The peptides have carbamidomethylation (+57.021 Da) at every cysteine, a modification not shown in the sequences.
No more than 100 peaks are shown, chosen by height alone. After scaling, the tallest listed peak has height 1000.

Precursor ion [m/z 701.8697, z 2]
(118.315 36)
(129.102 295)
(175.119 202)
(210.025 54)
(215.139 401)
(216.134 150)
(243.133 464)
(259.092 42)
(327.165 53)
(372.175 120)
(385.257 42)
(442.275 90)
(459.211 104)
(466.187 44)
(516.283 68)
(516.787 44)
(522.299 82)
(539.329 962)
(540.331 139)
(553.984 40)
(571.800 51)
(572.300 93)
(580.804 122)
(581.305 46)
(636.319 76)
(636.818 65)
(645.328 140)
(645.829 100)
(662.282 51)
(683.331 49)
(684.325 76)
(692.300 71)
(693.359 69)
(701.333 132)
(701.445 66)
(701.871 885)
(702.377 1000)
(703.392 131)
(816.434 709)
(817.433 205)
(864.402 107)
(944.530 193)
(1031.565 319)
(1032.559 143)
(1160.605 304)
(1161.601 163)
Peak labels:
y1: 175.12
y3: 385.26
y4: 442.28
y5: 539.33
y7: 816.43
y8: 944.53
y9: 1031.57
y9++: 516.28
y10: 1160.61
y10++: 580.80
y11++: 645.33
b2: 243.13
b3: 372.18
b4: 459.21
b7: 864.40
y5-NH3: 522.30
y10-H2O++: 571.80
y11-H2O++: 636.32
b6-H2O: 683.33
b6-NH3: 684.33
a2: 215.14
precursor-NH3++: 693.36
precursor++: 701.87
SK internal: 216.13
EE internal: 259.09
y9++ iso1: 516.79
y5 iso1: 540.33
y10++ iso1: 581.31
y11-H2O++ iso1: 636.82
y11++ iso1: 645.83
precursor++ iso1: 702.38
y7 iso1: 817.43
y10 iso1: 1161.60
Match: LEESKNYPGPIR (near certain)
Precursor mass error: -0.3 ppm
Explained intensity: 86%
Bonds covered: 9 of 11
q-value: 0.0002
Observed mass: 1401.725 Da
Order taken from the database: N6-Y7, P10-I11

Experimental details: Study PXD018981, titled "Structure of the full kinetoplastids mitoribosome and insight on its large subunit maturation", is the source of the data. The study's record names Leishmania tarentolae and Trypanosoma cruzi cruzi. The proteins had been digested by trypsin. Acquisition was done on Q Exactive.